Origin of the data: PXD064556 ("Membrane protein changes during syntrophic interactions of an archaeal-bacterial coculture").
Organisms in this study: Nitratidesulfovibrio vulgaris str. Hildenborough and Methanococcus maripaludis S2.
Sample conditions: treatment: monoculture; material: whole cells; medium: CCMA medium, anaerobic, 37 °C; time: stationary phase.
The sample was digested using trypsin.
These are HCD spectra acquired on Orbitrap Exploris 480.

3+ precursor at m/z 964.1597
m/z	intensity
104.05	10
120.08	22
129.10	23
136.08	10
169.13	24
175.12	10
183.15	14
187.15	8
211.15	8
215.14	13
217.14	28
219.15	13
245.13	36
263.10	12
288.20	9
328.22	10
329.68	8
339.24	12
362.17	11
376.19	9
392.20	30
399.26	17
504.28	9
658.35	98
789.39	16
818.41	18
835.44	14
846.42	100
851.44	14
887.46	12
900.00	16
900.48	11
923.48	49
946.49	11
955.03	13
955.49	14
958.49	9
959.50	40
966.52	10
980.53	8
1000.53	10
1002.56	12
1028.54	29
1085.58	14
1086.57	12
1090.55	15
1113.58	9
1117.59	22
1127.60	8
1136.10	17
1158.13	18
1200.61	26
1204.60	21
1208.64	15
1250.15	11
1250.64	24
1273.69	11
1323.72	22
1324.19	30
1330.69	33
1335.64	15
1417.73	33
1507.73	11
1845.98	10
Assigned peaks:
  104.05 imm. M
  120.08 imm. F
  175.12 y(1)
  183.15 internal PI-CO
  211.15 internal PI
  217.14 a(2)
  245.13 b(2)
  288.20 y(2)
  329.68 y(6)^2
  339.24 internal PIK
  376.19 internal FVE
  392.20 b(3)
  658.35 y(6)
  789.39 y(7)
  818.41 y(15)^2
  835.44 b(15)-NH3^2
  846.42 y(8)
  923.48 y(17)^2
  958.49 parent-NH3^3
  959.50 y(9)
  1028.54 y(19)^2
  1085.58 y(20)^2
  1090.55 y(10)
  1127.60 y(21)-NH3^2
  1136.10 y(21)^2
  1200.61 y(22)^2
  1204.60 y(11)
  1250.15 y(23)^2
  1250.64 y(23)^2+i
  1335.64 y(12)
  1507.73 y(14)
  1845.98 y(17)
Putative peptide: LMFVETNPIPIKTAMNMLGMPSGELR
Match confidence: 90%
Modified residues: none
Molecular formula: C127H212N32O36S4
Calculated monoisotopic mass: 2889.4625 Da
Error: -1.8 ppm
Protein: 4-hydroxy-tetrahydrodipicolinate synthase (dapA, Q6LZP8)
Residues: 239-264
Taxon: Methanococcus maripaludis
Precursor neutral mass: 2889.457 Da
Order not shown by the fragments: L1-M2, P8-I9, P10-I11, T13-A14, P21-E24